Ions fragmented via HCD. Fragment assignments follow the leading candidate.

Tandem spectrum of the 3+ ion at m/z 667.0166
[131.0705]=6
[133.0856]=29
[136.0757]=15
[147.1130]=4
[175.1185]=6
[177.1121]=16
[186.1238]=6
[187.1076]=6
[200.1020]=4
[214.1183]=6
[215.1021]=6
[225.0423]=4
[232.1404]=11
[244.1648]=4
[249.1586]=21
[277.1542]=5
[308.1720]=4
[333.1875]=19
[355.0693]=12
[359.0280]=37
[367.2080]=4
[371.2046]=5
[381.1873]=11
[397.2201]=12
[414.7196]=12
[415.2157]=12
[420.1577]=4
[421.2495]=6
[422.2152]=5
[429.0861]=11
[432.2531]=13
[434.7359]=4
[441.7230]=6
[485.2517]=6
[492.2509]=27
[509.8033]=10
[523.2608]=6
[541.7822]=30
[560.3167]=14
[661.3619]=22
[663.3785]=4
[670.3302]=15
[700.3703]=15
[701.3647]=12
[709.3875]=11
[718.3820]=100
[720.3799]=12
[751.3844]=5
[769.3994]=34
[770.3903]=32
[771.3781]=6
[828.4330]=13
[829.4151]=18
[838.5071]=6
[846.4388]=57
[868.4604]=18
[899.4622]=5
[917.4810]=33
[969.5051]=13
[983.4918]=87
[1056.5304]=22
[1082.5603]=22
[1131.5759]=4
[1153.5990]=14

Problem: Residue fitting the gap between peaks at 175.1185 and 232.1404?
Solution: Peak-to-peak difference 57.0219; matches glycine (G), residue mass 57.0215.

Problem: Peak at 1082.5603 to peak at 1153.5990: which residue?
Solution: The residue matching the gap of 71.0387 is alanine (A), residue mass 71.0371.

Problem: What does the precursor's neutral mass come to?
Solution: It is 1998.028 Da, since (m/z − 1.00728) × 3 gives that value.

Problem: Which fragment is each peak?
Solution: 175.1185: y(1) +R, 232.1404: y(2) +G, 333.1875: y(3) +T, 432.2531: y(4) +V, 560.3167: y(5) +Q, 661.3619: y(6) +T, 718.3820: y(7) +G, 846.4388: y(8) +Q, 917.4810: y(9) +A, 1131.5759: y(11) +DV, 214.1183: b(2) +NV, 422.2152: b(4) +AH, 523.2608: b(5) +T, 670.3302: b(6) +F, 769.3994: b(7) +V, 868.4604: b(8) +V, 434.7359: b(8)++, 983.4918: b(9) +D, 492.2509: b(9)++, 1082.5603: b(10) +V, 541.7822: b(10)++, 1153.5990: b(11) +A, 700.3703: y(7)-H2O, 701.3647: y(7)-NH3, 828.4330: y(8)-H2O, 829.4151: y(8)-NH3, 414.7196: y(8)-H2O++, 415.2157: y(8)-NH3++, 899.4622: y(9)-H2O, 751.3844: b(7)-H2O, 186.1238: a(2), 187.1076: internal-VD-CO, 200.1020: internal-AQ, 215.1021: internal-VD, 308.1720: internal-VAH, 485.2517: internal-HTFV

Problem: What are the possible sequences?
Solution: NVAHTFVVDVAQGTQVTGR
Assignment confidence: 99%

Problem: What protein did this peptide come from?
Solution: Proliferation-associated protein 2G4 (PA2G4, Q9UQ80), residues 120 to 138.

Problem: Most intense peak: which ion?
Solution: That peak, m/z 718.3820, is y(7): the last 7 residues (GTQVTGR), charge 1+.

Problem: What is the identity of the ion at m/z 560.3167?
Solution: It is y(5) at m/z 560.3167: the last 5 residues (QVTGR), charge 1+.